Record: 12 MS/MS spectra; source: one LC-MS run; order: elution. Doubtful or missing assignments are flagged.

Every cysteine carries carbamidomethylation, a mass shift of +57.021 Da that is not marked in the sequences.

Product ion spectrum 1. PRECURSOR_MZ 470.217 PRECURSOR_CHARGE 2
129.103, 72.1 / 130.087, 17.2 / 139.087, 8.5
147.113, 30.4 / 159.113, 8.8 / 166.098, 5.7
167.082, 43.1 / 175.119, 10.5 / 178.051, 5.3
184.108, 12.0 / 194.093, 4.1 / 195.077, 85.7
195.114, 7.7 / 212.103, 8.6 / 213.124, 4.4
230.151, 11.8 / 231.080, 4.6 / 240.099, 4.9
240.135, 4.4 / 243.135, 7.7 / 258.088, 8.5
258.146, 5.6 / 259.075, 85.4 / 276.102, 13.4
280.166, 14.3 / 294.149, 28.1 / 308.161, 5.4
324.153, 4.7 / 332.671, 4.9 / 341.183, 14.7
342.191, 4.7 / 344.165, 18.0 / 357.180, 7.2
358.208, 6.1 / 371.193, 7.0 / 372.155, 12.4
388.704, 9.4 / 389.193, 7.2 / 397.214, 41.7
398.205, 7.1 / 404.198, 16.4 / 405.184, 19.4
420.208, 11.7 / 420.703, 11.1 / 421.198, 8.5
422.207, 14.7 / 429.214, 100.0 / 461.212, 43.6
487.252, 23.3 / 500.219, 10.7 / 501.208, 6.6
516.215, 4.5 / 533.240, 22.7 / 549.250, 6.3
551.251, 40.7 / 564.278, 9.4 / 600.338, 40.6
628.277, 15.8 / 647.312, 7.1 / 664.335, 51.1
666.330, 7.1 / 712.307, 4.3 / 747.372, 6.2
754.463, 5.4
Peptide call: QM(+15.99)IEQM(+15.99)K
Confidence in the match: 0.99
Matched intensity: 54%
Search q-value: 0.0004
From protein: Serpin peptidase inhibitor, clade G (C1 inhibitor), member 1 (serping1, A0A8C4IUI1)
Labelled peaks:
* 129.103 = y1-H2O
* 130.087 = y1-NH3
* 147.113 = y1
* 212.103 = b2-CH4SO
* 230.151 = y2-CH4SO
* 258.088 = b2-H2O
* 259.075 = b2-NH3
* 276.102 = b2
* 294.149 = y2
* 332.671 = y5++
* 358.208 = y3-CH4SO
* 371.193 = internal IEQ
* 372.155 = b3-NH3
* 404.198 = y3-H2O
* 405.184 = y3-NH3
* 422.207 = y3
* 461.212 = prec-H2O++
* 487.252 = y4-CH4SO
* 500.219 = b4-H2O
* 533.240 = y4-H2O
* 551.251 = y4
* 600.338 = y5-CH4SO
* 628.277 = b5-H2O
* 647.312 = y5-NH3
* 664.335 = y5
* 747.372 = y6-CH4SO

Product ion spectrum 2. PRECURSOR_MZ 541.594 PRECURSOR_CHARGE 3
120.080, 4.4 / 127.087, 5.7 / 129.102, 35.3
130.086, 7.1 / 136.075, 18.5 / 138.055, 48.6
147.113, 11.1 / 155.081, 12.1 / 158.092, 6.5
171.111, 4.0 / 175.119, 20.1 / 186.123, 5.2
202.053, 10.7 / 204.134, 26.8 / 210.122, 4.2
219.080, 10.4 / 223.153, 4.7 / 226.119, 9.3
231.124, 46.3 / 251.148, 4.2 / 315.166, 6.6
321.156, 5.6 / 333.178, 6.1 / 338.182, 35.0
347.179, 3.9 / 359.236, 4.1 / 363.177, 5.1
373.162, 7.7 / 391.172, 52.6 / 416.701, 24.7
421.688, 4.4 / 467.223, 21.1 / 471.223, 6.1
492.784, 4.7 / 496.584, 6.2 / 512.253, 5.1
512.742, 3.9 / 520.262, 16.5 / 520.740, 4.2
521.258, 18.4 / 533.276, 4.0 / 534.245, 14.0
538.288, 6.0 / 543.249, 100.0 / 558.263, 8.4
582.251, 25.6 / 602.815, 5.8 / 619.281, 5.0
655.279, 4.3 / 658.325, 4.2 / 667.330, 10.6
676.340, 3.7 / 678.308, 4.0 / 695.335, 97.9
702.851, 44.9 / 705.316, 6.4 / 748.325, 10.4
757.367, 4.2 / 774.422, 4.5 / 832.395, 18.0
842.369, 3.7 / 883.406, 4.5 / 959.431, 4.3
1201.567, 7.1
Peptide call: AM(+15.99)AEESRGELSIEGK
Confidence in the match: 0.90
Matched intensity: 23%
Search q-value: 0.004
From protein: Apolipoprotein Ba (apoba, A0A8C4DSJ0)
Labelled peaks:
* 129.102 = y1-H2O
* 130.086 = y1-NH3
* 147.113 = y1
* 155.081 = b2-CH4SO
* 186.123 = y2-H2O
* 204.134 = y2
* 219.080 = b2
* 226.119 = b3-CH4SO
* 315.166 = y3-H2O
* 333.178 = y3
* 520.262 = prec-CH4SO+++
* 538.288 = y10++
* 602.815 = y11++
* 658.325 = y12-H2O++
* 667.330 = y12++
* 702.851 = y13++

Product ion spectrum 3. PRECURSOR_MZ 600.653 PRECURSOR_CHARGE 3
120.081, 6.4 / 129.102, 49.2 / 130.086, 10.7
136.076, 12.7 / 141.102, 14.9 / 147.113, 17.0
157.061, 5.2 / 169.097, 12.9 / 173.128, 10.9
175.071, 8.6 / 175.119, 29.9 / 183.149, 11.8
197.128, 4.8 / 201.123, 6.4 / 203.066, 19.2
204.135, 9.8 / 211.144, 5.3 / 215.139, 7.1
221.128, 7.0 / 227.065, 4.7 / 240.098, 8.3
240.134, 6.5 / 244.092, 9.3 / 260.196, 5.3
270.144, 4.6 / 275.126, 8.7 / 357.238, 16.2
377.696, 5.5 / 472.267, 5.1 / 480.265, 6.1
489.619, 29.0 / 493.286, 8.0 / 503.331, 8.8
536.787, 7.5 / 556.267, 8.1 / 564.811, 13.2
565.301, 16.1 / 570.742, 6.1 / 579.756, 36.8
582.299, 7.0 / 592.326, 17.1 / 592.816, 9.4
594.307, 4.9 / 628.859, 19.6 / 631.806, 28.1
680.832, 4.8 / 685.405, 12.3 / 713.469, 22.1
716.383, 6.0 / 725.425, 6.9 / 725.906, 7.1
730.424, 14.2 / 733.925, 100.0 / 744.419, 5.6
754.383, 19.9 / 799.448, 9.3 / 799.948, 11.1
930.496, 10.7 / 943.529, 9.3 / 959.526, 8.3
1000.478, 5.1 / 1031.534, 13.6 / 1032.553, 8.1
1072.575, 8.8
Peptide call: SDMPITNRGDPIKVTR
Confidence in the match: 0.90
Matched intensity: 37%
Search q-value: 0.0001
From protein: protein-glutamine gamma-glutamyltransferase (f13a1b, A0A8C4F060)
Labelled peaks:
* 175.071 = a2
* 175.119 = y1
* 203.066 = b2
* 357.238 = y6++
* 489.619 = y13+++
* 503.331 = y4
* 628.859 = y11++
* 685.405 = y12++
* 713.469 = y6
* 733.925 = y13++
* 754.383 = b14-NH3++
* 799.448 = y14++
* 799.948 = y14++ iso1

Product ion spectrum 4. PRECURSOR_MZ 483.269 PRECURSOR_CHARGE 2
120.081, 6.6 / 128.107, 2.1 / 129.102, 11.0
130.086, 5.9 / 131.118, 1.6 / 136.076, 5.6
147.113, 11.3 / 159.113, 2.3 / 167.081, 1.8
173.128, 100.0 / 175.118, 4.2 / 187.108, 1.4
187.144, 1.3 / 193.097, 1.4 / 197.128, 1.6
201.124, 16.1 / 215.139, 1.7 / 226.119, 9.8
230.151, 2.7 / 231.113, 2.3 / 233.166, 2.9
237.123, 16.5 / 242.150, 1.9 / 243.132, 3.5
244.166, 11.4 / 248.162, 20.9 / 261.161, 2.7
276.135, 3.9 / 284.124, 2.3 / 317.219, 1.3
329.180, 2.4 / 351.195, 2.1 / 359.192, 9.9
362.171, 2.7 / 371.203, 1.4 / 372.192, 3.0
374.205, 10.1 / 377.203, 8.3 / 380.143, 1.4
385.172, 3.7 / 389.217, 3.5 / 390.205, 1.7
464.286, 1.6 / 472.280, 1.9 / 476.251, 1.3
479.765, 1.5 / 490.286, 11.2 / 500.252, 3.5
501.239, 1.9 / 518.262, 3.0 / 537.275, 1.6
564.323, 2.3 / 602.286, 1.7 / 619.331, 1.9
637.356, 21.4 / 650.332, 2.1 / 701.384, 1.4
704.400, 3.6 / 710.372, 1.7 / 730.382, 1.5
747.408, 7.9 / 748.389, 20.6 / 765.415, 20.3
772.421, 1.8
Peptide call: SLQFLETK
Confidence in the match: 0.99
Matched intensity: 75%
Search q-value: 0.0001
From protein: C2H2-type domain-containing protein (LOC127377465, A0A8C4F176)
Labelled peaks:
* 120.081 = F immonium
* 129.102 = y1-H2O
* 130.086 = y1-NH3
* 147.113 = y1
* 173.128 = a2
* 201.124 = b2
* 215.139 = internal LE-CO
* 230.151 = y2-H2O
* 233.166 = internal FL-CO
* 242.150 = internal LQ
* 243.132 = internal LE
* 248.162 = y2
* 261.161 = internal FL
* 276.135 = internal QF
* 329.180 = b3
* 359.192 = y3-H2O
* 372.192 = internal FLE-H2O
* 374.205 = y6-H2O++
* 377.203 = y3
* 389.217 = internal LQF
* 390.205 = internal FLE
* 472.280 = y4-H2O
* 476.251 = b4
* 490.286 = y4
* 518.262 = internal QFLE
* 637.356 = y5
* 747.408 = y6-H2O
* 748.389 = y6-NH3
* 765.415 = y6

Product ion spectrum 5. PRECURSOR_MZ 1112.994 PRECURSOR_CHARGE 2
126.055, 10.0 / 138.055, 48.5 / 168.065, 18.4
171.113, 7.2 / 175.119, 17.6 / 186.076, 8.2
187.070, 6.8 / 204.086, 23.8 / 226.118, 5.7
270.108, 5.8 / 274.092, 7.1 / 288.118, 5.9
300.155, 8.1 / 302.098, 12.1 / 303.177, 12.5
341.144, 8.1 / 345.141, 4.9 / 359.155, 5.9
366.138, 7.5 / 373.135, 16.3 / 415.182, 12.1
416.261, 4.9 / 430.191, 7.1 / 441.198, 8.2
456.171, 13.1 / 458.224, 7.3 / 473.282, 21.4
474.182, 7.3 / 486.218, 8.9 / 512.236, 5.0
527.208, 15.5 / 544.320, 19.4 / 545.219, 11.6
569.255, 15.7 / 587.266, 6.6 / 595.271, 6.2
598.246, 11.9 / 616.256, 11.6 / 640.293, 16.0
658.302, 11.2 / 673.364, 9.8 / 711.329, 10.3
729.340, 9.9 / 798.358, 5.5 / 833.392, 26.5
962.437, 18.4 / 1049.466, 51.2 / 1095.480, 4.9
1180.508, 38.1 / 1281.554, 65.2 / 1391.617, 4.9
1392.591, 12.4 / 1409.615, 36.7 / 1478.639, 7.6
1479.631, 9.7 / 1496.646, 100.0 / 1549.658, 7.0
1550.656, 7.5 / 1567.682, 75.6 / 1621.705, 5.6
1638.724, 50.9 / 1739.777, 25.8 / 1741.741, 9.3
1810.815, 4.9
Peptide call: IGEDATAASQTMSECEAGLQR
Confidence in the match: 0.99
Matched intensity: 76%
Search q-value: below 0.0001
From protein: Complement component C7 (c7a, A0A8C4FDD5)
Labelled peaks:
* 171.113 = b2
* 175.119 = y1
* 187.070 = internal GE
* 270.108 = internal DAT-H2O
* 288.118 = internal DAT
* 300.155 = b3
* 302.098 = internal GED
* 303.177 = y2
* 359.155 = internal DATA
* 373.135 = internal GEDA
* 415.182 = b4
* 416.261 = y3
* 458.224 = a5
* 473.282 = y4
* 486.218 = b5
* 544.320 = y5
* 569.255 = b6-H2O
* 587.266 = b6
* 640.293 = b7-H2O
* 658.302 = b7
* 673.364 = y6
* 711.329 = b8-H2O
* 729.340 = b8
* 798.358 = b9-H2O
* 833.392 = y7
* 962.437 = y8
* 1049.466 = y9
* 1180.508 = y10
* 1281.554 = y11
* 1392.591 = b14
* 1409.615 = y12
* 1478.639 = y13-H2O
* 1479.631 = y13-NH3
* 1496.646 = y13
* 1549.658 = y14-H2O
* 1550.656 = y14-NH3
* 1567.682 = y14
* 1621.705 = y15-NH3
* 1638.724 = y15
* 1739.777 = y16
* 1810.815 = y17

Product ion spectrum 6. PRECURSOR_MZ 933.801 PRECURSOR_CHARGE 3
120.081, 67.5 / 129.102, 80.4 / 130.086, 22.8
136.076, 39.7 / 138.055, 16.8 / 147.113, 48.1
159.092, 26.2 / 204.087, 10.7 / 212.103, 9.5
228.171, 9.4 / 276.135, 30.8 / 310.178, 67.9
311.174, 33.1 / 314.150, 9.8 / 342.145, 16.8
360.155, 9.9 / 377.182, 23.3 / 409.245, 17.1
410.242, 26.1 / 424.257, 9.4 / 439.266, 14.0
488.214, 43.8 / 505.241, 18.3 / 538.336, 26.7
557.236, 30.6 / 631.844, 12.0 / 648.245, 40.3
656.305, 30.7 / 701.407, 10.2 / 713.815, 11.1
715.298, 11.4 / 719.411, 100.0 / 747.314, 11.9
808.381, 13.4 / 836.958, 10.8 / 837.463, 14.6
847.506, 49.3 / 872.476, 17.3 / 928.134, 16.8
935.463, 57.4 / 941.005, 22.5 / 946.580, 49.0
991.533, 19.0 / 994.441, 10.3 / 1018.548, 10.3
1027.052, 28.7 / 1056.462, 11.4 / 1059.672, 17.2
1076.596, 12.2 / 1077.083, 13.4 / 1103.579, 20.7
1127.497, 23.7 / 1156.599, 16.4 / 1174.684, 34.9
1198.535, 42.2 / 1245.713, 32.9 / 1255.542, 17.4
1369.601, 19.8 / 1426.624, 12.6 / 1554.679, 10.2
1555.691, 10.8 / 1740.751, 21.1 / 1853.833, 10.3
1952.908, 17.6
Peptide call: (-17.03)-QTFQCVATHAAGNGQADIVKPNVVYK
Confidence in the match: 0.99
Matched intensity: 80%
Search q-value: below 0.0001
From protein: Ig-like domain-containing protein (A0A8C4IS96)
Labelled peaks:
* 120.081 = F immonium
* 129.102 = y1-H2O
* 130.086 = y1-NH3
* 136.076 = Y immonium
* 147.113 = y1
* 212.103 = internal PN
* 228.171 = internal VK
* 276.135 = internal FQ
* 310.178 = y2
* 311.174 = internal PNV
* 342.145 = b3-H2O
* 360.155 = b3
* 377.182 = internal TFQ
* 409.245 = y3
* 410.242 = internal PNVV
* 424.257 = y7++
* 439.266 = internal VKPN
* 488.214 = b4
* 648.245 = b5
* 713.815 = b14++
* 719.411 = y6
* 747.314 = b6
* 836.958 = y16++
* 837.463 = y16++ iso1
* 847.506 = y7
* 872.476 = y17++
* 928.134 = prec-NH3+++
* 941.005 = y18++
* 946.580 = y8
* 991.533 = y19++
* 1018.548 = y20-NH3++
* 1027.052 = y20++
* 1056.462 = b9
* 1059.672 = y9
* 1076.596 = y21++
* 1127.497 = b10
* 1156.599 = y22++
* 1174.684 = y10
* 1198.535 = b11
* 1245.713 = y11
* 1255.542 = b12
* 1369.601 = b13
* 1426.624 = b14
* 1554.679 = b15
* 1555.691 = b15 iso1
* 1740.751 = b17
* 1853.833 = b18
* 1952.908 = b19

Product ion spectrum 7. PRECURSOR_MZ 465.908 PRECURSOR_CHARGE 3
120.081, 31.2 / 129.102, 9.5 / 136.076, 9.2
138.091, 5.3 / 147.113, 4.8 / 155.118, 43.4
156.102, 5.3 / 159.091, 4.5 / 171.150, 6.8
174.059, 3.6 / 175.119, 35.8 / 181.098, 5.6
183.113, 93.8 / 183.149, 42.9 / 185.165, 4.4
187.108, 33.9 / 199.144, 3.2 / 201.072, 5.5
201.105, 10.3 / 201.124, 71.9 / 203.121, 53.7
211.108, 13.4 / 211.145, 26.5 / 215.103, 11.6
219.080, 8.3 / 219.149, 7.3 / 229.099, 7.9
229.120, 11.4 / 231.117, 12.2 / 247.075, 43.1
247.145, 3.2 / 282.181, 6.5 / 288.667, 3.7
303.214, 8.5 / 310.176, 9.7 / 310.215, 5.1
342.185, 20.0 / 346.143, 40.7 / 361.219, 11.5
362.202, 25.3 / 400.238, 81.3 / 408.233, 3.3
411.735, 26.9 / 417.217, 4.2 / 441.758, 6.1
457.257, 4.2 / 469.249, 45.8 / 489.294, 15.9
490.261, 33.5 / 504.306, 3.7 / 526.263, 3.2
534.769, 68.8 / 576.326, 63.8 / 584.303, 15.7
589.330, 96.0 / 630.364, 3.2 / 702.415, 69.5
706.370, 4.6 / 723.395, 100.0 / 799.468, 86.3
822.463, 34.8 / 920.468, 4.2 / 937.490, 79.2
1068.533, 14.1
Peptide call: EVVMDVFSWKR
Confidence in the match: 0.99
Matched intensity: 56%
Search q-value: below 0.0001
From protein: trypsin (cfd, A0A8C4IE20)
Labelled peaks:
* 120.081 = F immonium
* 159.091 = W immonium
* 171.150 = internal VV-CO
* 175.119 = y1
* 187.108 = internal DV-CO
* 199.144 = internal VV
* 201.124 = a2
* 203.121 = internal VM-CO
* 211.108 = b2-H2O
* 215.103 = internal DV
* 219.080 = internal MD-CO
* 219.149 = internal VF-CO
* 229.120 = b2
* 231.117 = internal VM
* 247.075 = internal MD
* 247.145 = internal VF
* 288.667 = y4++
* 303.214 = y2
* 310.176 = b3-H2O
* 346.143 = internal VMD
* 362.202 = y5++
* 411.735 = y6++
* 469.249 = y7++
* 489.294 = y3
* 534.769 = y8++
* 576.326 = y4
* 584.303 = y9++
* 706.370 = y5-NH3
* 723.395 = y5
* 822.463 = y6
* 920.468 = y7-NH3
* 937.490 = y7
* 1068.533 = y8

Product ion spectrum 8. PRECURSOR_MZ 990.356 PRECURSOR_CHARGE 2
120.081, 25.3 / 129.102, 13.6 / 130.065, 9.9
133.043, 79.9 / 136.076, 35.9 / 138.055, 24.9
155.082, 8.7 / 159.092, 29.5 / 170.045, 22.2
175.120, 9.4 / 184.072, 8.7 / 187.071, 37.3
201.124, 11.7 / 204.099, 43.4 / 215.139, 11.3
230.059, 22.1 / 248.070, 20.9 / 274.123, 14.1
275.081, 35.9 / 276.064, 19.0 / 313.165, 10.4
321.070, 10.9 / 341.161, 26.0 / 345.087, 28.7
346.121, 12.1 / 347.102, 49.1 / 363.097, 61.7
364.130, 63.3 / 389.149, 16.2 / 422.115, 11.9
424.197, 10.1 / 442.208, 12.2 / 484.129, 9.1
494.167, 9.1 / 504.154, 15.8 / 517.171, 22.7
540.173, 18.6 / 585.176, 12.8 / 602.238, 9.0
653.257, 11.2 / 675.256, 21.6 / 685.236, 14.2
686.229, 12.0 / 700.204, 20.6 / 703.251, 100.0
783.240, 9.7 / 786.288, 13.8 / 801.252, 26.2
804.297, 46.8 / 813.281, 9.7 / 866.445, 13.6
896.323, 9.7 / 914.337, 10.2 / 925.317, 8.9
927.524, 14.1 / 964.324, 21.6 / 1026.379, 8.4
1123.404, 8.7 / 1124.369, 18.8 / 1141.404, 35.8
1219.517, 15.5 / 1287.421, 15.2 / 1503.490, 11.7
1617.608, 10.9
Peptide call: CSDPGWTCCYTDLCNA
Confidence in the match: 0.99
Matched intensity: 70%
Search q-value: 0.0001
From protein: Uncharacterized protein (A0A8P4G9E3)
Labelled peaks:
* 133.043 = a1
* 136.076 = Y immonium
* 155.082 = internal PG
* 159.092 = W immonium
* 187.071 = y2-NH3
* 204.099 = y2
* 230.059 = b2-H2O
* 248.070 = b2
* 274.123 = internal LC
* 275.081 = internal CN
* 321.070 = internal CC
* 341.161 = internal PGW
* 345.087 = b3-H2O
* 346.121 = y3-H2O
* 347.102 = y3-NH3
* 363.097 = b3
* 364.130 = y3
* 389.149 = internal DLC
* 422.115 = internal TCC
* 442.208 = internal PGWT
* 484.129 = internal CCY
* 517.171 = b5
* 540.173 = internal CYTD
* 585.176 = internal TCCY
* 602.238 = internal PGWTC
* 675.256 = a6
* 685.236 = b6-H2O
* 703.251 = b6
* 786.288 = b7-H2O
* 804.297 = b7
* 964.324 = b8
* 1124.369 = b9
* 1287.421 = b10
* 1503.490 = b12
* 1617.608 = y13

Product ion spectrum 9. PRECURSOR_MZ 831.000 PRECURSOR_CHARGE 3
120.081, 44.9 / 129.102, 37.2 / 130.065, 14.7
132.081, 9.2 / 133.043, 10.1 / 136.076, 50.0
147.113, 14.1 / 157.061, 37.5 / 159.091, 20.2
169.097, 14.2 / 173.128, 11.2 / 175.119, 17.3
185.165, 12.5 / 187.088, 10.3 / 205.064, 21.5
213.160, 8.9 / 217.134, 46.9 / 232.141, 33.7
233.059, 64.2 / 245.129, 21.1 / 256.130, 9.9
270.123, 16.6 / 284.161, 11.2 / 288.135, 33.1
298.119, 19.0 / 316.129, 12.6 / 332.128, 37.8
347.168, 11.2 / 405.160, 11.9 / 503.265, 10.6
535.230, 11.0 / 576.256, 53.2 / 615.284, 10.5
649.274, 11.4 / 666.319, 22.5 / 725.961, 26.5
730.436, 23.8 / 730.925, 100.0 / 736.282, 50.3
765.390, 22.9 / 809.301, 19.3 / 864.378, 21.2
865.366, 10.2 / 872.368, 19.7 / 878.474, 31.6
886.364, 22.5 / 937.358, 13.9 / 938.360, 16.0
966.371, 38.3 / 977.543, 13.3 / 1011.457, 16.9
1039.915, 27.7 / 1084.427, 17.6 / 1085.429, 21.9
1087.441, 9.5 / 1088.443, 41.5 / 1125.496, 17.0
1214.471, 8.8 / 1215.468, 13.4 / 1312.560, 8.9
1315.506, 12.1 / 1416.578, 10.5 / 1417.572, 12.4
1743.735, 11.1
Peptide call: EWPFCTDDEWNFKCPSGCR
Confidence in the match: 0.99
Matched intensity: 34%
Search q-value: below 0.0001
From protein: Fibrinogen C-terminal domain-containing protein (fga, A0A8C4DM08)
Labelled peaks:
* 120.081 = F immonium
* 133.043 = C(cam) immonium
* 159.091 = W immonium
* 175.119 = y1
* 288.135 = a2
* 298.119 = b2-H2O
* 316.129 = b2
* 405.160 = internal PFC
* 576.256 = y5
* 725.961 = y17+++
* 736.282 = y6
* 864.378 = y7
* 886.364 = y14++
* 966.371 = y15++
* 1011.457 = y8
* 1039.915 = y16++
* 1088.443 = y17++
* 1125.496 = y9

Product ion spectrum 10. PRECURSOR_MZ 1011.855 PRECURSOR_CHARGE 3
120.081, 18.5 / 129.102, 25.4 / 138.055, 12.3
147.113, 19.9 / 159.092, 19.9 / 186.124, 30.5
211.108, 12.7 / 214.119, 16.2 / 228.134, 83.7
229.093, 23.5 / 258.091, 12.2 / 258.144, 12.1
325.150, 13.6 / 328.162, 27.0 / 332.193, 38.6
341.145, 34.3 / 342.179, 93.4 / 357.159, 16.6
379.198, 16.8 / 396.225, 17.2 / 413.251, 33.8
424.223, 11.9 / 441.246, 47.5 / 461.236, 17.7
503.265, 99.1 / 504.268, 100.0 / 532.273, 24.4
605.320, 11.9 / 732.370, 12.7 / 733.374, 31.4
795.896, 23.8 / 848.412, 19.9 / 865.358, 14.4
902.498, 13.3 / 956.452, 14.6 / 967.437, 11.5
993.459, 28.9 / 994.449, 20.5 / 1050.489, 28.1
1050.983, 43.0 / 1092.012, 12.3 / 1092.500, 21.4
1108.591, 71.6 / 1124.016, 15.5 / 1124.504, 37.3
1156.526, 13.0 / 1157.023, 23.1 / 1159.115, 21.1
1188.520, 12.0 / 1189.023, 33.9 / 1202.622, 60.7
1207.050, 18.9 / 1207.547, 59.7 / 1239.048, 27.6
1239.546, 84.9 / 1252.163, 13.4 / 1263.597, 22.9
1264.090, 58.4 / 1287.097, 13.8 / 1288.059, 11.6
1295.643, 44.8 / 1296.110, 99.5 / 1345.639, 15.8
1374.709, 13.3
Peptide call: DGISASVSTPSTGFLGLQLNGRVPSQMSAR
Confidence in the match: 0.60
Labelled peaks:
* 120.081 = F immonium
* 258.144 = a3
* 1108.591 = y21++
* 1159.115 = y22++
* 1202.622 = y11
* 1252.163 = y24++
* 1374.709 = y27++
Looks chimeric with: LNNVLTEMGMTDM(+15.99)FGDRADLSGIAEGQK, charge 3, m/z 1010.47; its peaks: y1 147.113, b2 228.134, y3 332.193, b3 342.179, b4 441.246, y4 461.236, y5 532.273, y9 902.498

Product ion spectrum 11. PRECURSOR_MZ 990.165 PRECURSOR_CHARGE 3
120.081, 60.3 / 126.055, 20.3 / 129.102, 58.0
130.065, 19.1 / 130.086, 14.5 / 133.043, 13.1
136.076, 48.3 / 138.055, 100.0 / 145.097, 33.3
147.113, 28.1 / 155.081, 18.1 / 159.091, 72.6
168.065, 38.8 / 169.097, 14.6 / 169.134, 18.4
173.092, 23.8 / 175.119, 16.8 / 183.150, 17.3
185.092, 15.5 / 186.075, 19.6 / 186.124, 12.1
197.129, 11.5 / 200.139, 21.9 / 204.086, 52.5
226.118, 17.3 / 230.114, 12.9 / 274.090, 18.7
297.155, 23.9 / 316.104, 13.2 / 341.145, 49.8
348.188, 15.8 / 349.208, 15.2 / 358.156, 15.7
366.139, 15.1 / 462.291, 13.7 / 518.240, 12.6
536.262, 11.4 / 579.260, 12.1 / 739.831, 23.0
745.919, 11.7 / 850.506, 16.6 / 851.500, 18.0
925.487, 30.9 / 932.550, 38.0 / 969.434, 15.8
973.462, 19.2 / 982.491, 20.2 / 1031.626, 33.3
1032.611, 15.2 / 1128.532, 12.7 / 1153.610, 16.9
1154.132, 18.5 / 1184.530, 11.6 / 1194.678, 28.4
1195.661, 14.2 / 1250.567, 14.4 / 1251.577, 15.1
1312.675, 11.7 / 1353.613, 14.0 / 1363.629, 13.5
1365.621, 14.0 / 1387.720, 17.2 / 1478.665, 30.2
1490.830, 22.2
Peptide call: LPECKESFCVLDPAQYVGSNVIITTK
Confidence in the match: 0.90
Matched intensity: 37%
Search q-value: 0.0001
From protein: Sushi domain-containing protein (A0A8C4NRY6)
Labelled peaks:
* 120.081 = F immonium
* 129.102 = y1-H2O
* 130.086 = y1-NH3
* 133.043 = C(cam) immonium
* 136.076 = Y immonium
* 147.113 = y1
* 183.150 = a2
* 297.155 = internal PAQ
* 349.208 = y3
* 462.291 = y4
* 739.831 = b12++
* 745.919 = y14++
* 932.550 = y9
* 969.434 = b16++
* 973.462 = b8-H2O
* 1031.626 = y10
* 1194.678 = y11
* 1250.567 = b10
* 1251.577 = b10 iso1
* 1363.629 = b11
* 1478.665 = b12
* 1490.830 = y14

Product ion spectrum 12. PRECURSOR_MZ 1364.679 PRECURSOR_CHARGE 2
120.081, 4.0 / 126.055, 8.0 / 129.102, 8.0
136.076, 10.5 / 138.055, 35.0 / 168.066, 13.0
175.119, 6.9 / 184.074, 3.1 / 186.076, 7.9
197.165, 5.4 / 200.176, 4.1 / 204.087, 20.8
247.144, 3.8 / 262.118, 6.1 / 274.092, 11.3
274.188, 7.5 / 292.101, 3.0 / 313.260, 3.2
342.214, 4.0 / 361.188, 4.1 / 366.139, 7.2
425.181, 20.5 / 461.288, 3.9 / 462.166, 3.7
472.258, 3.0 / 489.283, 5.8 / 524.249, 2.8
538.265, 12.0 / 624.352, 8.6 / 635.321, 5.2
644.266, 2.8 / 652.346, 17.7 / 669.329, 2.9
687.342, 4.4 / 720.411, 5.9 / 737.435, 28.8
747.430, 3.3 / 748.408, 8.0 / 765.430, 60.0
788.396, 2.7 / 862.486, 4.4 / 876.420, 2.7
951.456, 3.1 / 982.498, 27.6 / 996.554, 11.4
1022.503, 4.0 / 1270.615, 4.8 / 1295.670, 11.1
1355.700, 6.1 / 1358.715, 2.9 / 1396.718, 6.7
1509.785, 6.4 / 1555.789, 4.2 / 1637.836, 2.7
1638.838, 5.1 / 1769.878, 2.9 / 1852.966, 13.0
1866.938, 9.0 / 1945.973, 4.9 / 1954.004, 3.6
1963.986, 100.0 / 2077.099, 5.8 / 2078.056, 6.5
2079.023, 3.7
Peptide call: SNMELSLTPSIATLTFSGDTDSSILK
Confidence in the match: 0.60
Labelled peaks:
* 120.081 = F immonium
* 129.102 = y1-H2O
* 184.074 = b2-H2O
* 462.166 = b4
* 644.266 = b6-H2O
* 876.420 = b8
* 1022.503 = y10
* 1270.615 = y12
* 1555.789 = y15
* 1852.966 = y18
* 1954.004 = y19

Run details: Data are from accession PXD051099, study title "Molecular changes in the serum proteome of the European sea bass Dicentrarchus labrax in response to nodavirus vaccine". This one is from Dicentrarchus labrax. The study characterises the serum proteome of European sea bass by shotgun proteomics and compares serum from fish vaccinated against red-spotted grouper nervous necrosis nodavirus (RGNNV) with serum from unvaccinated fish. The sample: material: blood serum. Proteins were digested with trypsin. The instrument was Orbitrap Exploris 480.